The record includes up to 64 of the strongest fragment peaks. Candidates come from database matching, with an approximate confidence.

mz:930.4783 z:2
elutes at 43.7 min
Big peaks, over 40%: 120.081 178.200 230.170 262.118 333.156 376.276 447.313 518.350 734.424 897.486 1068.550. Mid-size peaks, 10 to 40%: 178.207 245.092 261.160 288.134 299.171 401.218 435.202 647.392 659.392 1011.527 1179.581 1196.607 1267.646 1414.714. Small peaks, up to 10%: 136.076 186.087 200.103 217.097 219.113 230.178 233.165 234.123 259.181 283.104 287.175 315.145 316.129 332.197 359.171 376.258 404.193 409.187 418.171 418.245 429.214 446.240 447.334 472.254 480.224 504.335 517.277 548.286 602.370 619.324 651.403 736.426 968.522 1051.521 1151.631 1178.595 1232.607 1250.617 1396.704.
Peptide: FNALFAQGNYSEAAK(tmt)
Est. probability: 99%
Runners-up: none close
Formula: C82[13C]4H127N20[15N]O25
Monoisotopic mass: 1858.9417 Da
Precursor mass error: +0.2 ppm
Residues whose order the peaks leave open: F1-N2
Fragment ions: immonium F = 120.08 | immonium Y = 136.08 | NA internal = 186.09 | AQ internal = 200.10 | FA internal = 219.11 | whole tag = 230.17 | LF-CO internal = 233.17 | a2 = 234.12 | b2-NH3 = 245.09 | LF internal = 261.16 | b2 = 262.12 | NAL internal = 299.17 | b3-H2O = 315.15 | b3-NH3 = 316.13 | ALF internal = 332.20 | b3 = 333.16 | y1 = 376.28 | FAQG internal = 404.19 | a4 = 418.25 | b4-NH3 = 429.21 | b4 = 446.24 | y2 = 447.31 | y3 = 518.35 | y4 = 647.39 | y5 = 734.42 | y6 = 897.49 | y7 = 1011.53 | y8-NH3 = 1051.52 | y8 = 1068.55 | y9-H2O = 1178.60 | y9-NH3 = 1179.58 | y9 = 1196.61 | y10-NH3 = 1250.62 | y10 = 1267.65 | y11-H2O = 1396.70 | y11 = 1414.71

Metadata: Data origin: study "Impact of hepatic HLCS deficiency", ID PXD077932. Organism: Mus musculus. Experimental condition: run type: fraction series; material: liver; genotype: Hlcs floxed; time: 24 h fasted; tmt mix: eGFP-injected control and iCre-injected Hlcs liver knockout; fraction: 2. Protease: trypsin. Data were collected with HCD fragmentation on Orbitrap Fusion Lumos.